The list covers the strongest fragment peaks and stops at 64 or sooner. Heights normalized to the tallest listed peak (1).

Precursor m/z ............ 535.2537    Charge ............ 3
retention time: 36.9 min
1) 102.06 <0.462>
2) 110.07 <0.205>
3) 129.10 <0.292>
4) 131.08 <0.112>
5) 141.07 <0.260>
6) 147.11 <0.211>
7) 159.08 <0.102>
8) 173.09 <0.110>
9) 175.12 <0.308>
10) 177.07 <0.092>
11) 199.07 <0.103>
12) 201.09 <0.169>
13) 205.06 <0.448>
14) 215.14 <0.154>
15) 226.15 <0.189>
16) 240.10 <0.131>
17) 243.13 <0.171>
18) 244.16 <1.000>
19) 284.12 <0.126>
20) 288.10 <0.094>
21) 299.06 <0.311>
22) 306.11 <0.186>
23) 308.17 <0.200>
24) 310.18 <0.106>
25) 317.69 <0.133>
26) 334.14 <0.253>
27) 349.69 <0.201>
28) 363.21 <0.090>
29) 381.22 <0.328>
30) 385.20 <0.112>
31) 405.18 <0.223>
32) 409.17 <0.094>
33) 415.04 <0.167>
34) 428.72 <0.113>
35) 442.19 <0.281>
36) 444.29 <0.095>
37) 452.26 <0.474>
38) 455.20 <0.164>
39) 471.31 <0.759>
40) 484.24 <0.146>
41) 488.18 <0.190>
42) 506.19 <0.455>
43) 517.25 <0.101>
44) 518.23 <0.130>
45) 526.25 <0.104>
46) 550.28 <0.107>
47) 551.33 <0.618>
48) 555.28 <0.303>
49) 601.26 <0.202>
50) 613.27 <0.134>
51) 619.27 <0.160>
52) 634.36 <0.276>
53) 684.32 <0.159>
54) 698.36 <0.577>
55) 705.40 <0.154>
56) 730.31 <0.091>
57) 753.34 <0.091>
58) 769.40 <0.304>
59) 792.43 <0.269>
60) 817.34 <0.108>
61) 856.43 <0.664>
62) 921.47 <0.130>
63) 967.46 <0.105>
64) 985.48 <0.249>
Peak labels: 147.11: y1+ +K | 244.16: y2+ +P | 381.22: y3+ +H | 452.26: y4+ +A | 551.33: y5+ +V | 698.36: y6+ +M(ox) | 349.69: y6++ | 769.40: y7+ +A | 385.20: y7++ | 856.43: y8+ +S | 428.72: y8++ | 985.48: y9+ +E | 205.06: b2+ +M(ox)G | 306.11: b3+ +T | 506.19: b5+ +AE | 619.27: b6+ +I | 129.10: y1-H2O+ | 226.15: y2-H2O+ | 363.21: y3-H2O+ | 634.36: y6-CH4SO+ | 317.69: y6-CH4SO++ | 705.40: y7-CH4SO+ | 792.43: y8-CH4SO+ | 921.47: y9-CH4SO+ | 967.46: y9-H2O+ | 484.24: y9-H2O++ | 141.07: b2-CH4SO+ | 288.10: b3-H2O+ | 442.19: b5-CH4SO+ | 488.18: b5-H2O+ | 555.28: b6-CH4SO+ | 601.26: b6-H2O+ | 684.32: b7-CH4SO+ | 730.31: b7-H2O+ | 817.34: b8-H2O+ | 177.07: a2+ | 131.08: int(GT-CO) | 159.08: int(GT) | 173.09: int(TA) | 201.09: int(AE) | 215.14: int(EI-CO) | 243.13: int(EI) | 308.17: int(VAH) | 405.18: int(SAM(ox)V) | 455.20: int(M(ox)VAH) | 102.06: imm. E | 110.07: imm. H
Putative peptide: M(ox)GTAEIESAM(ox)VAHPK
Confidence: confident, 99%
Mods: oxidation on M1 and oxidation on M10; Calculated mass: 1602.7382 Da; Intensity explained: 79%; Backbone bonds with an ion: 12 of 14; Measured neutral mass: 1602.739 Da; Order not shown by the fragments: M1-G2, A4-E5

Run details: Proteolytic enzyme: trypsin. The mass spectrometer used for acquisition was Q Exactive HF.